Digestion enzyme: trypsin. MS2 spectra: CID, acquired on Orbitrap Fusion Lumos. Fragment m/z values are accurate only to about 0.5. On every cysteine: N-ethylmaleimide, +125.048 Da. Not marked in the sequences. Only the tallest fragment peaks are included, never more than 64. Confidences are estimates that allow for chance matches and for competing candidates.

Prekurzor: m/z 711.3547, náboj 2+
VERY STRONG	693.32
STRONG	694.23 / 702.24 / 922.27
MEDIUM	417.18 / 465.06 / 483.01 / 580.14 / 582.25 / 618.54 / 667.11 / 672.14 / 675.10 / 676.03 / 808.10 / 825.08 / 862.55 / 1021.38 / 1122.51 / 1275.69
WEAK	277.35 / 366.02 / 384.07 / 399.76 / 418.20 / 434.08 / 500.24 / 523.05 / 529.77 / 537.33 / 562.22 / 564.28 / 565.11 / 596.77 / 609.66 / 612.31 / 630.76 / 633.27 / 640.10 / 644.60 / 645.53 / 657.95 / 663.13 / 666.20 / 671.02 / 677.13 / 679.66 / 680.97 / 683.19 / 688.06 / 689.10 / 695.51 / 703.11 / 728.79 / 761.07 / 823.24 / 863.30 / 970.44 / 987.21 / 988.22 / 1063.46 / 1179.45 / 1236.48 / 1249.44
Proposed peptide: ANGGTVNDLYGNVK 99%
Calculated mass: 1420.6947 Da | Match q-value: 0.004 | Precursor neutral mass: 1420.695 Da
Peak identities:
384.07: b5-NH3
417.18: y4
418.20: y4 iso1
483.01: b6-NH3
500.24: b6
580.14: y5
618.54: y12 2+
693.32: y6
694.23: y6 iso1
702.24: parent-H2O 2+
808.10: y7
922.27: y8
988.22: b10-NH3
1021.38: y9
1122.51: y10
1179.45: y11
1236.48: y12